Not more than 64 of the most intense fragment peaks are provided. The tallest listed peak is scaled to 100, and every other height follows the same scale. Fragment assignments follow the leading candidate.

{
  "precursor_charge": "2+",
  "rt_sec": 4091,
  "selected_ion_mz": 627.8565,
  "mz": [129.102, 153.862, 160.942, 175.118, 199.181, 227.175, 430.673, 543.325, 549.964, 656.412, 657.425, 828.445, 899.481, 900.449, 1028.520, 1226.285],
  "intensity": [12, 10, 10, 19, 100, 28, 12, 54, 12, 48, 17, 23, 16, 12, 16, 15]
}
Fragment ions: y(1) +R 175.12 | y(5) 543.33 | y(6) +L 656.41 | y(8) +GD 828.45 | y(9) +A 899.48 | y(10) +E 1028.52 | b(2) +LI 227.18 | a(2) 199.18
Plausible peptides:
1) LIEAGDLPSLAR (firm, 99%)
Bond coverage: 6 of 11
From protein: Replication-associated recombination protein A (SPD_1580, A0A0H2ZP67)
Species: Streptococcus pneumoniae

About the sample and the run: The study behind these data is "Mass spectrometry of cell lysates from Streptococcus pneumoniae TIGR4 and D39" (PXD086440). The study's record names Streptococcus pneumoniae TIGR4 and Streptococcus pneumoniae D39. The sample: strain: TIGR4; genotype: wild type; material: cell lysate; extract: size-exclusion fractions 4-5, >10 kDa, SDS-PAGE band. For digestion, trypsin was used. Recorded on Q Exactive HF.